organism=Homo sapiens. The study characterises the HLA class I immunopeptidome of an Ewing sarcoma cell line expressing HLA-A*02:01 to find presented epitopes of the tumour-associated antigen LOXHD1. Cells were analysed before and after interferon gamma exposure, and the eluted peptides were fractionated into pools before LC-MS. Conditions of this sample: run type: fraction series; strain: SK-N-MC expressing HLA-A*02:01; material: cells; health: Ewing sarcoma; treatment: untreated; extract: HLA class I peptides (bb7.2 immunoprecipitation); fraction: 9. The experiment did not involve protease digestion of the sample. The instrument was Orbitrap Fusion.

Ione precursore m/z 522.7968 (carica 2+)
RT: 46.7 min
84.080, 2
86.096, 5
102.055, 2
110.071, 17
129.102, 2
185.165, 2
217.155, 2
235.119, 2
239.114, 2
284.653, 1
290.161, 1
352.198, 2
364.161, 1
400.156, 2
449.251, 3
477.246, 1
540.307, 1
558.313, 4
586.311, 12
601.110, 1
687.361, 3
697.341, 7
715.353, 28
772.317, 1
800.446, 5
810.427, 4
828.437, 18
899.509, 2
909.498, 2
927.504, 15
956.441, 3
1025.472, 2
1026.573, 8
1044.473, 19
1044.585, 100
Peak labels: 217.155 -> y2 | 239.114 -> b2 | 352.198 -> b3 | 449.251 -> b4 | 586.311 -> b5 | 715.353 -> b6 | 828.437 -> b7 | 927.504 -> b8 | 284.653 -> b5-H2O++ | 697.341 -> b6-H2O | 810.427 -> b7-H2O | 909.498 -> b8-H2O | 558.313 -> a5 | 687.361 -> a6 | 800.446 -> a7 | 899.509 -> a8 | 1044.585 -> parent | 235.119 -> int. PH | 364.161 -> int. PHE | 477.246 -> int. LPHE | 86.096 -> immonium L/I | 102.055 -> immonium E | 110.071 -> immonium H
Ranked matches:
1) HTLPHEIVV	0.99
Mods: none
Formula: C48H77N13O13
Calculated mass: 1043.5764 Da
Matched intensity: 84%
Protein: Midasin (MDN1, Q9NU22)